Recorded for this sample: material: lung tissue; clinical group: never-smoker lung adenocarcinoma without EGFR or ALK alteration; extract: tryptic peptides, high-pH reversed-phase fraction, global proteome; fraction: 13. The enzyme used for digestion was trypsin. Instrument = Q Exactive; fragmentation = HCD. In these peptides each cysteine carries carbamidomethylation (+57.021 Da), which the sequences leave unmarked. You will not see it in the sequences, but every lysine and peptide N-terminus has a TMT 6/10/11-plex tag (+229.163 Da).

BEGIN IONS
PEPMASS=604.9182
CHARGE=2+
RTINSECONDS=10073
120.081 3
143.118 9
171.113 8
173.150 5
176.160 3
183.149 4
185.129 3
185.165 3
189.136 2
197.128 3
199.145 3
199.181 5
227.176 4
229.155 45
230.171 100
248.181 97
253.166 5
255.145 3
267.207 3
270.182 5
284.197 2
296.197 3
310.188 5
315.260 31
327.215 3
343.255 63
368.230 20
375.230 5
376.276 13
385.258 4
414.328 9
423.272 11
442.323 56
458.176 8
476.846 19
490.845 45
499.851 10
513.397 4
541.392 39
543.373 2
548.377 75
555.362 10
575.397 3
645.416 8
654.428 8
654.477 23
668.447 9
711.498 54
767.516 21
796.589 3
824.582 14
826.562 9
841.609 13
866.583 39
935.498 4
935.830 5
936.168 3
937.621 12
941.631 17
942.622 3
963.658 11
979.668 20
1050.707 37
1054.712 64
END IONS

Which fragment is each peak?
cleaved tag = 230.171 | b1 = 343.255 | b2 = 442.323 | b5 = 711.498 | y2 = 229.155 | b7 2+ = 490.845 | b3 = 541.392 | y8 = 866.583 | a1 = 315.260 | b4 = 654.477 | y7 = 767.516 | y3-NH3 = 368.230 | b6 = 824.582 | b7-NH3 = 963.658 | y5 = 555.362 | a2 = 414.328 | y6 = 668.447 | internal-LG-CO = 143.118 | internal-LG = 171.113 | internal-VLG = 270.182 | y3 = 385.258 | a3 = 513.397 | a6 = 796.589 | internal-GIR = 327.215 | internal-VV = 199.145 | internal-LGI = 284.197

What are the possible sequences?
1) LVVLGIRPI - 0.99